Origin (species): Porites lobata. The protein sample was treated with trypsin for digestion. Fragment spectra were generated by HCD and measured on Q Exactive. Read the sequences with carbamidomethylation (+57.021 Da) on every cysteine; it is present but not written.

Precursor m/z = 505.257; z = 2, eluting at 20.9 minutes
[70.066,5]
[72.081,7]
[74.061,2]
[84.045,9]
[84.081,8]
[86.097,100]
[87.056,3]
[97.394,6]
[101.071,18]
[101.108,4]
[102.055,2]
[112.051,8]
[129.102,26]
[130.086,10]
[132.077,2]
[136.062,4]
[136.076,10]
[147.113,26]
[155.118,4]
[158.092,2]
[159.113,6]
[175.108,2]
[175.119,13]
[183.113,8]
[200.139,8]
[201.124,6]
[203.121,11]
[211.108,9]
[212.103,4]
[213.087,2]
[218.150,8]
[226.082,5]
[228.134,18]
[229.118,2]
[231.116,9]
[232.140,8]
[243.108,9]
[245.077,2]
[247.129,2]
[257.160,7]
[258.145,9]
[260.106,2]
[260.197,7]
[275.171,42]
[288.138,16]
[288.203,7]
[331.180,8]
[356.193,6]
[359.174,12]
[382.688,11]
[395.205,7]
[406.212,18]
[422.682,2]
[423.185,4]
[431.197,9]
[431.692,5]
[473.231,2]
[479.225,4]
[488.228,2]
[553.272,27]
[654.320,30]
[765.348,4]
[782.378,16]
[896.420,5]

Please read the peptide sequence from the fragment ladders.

The 2+ precursor at m/z 505.257 corresponds to a neutral mass of 1008.499 Da.

Stepping through the y ions from the C-terminus, beginning from water plus a proton (19.018):
y1 175.119: +156.101 = R
y2 232.140: +57.021 = G
y3 395.205: +163.065 = Y
y5 553.272: +158.067 = perhaps A + S, or G + T (order unknown)
y6 654.320: +101.048 = T
y7 782.378: +128.058 = Q
y8 896.420: +114.042 = N
MH+ exceeds the last y ion by 113.09, corresponding to L/I

In the b series, reading runs from the N-terminus and begins at a proton (1.007):
b2 228.134: +227.127 = perhaps A + R, or L/I + N, or Q + V (order unknown)
b3 356.193: +128.059 = Q

So far the sequence reads LNQT[158.067]YGR, with masses in place of the unread parts. Read L as L or I.

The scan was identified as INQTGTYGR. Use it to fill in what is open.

GT weighs 158.069, for the gap of 158.067.
Whole peptide: calculated 1008.499 Da, measured 1008.499.

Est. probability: 99%
Fragment matches: T immonium (74.06), Q-NH3 immonium (84.05), L/I immonium (86.10), N immonium (87.06), Q immonium (101.07), Y immonium (136.08), y1-NH3 (158.09), y1 (175.12), a2 (200.14), b2-NH3 (211.11), b2 (228.13), y2 (232.14), int(NQ) (243.11), b3 (356.19), y7-H2O^2 (382.69), y3 (395.21), int(TGTY) (423.19), y4-NH3 (479.23), y5 (553.27), y6 (654.32), y7-NH3 (765.35), y7 (782.38), y8 (896.42)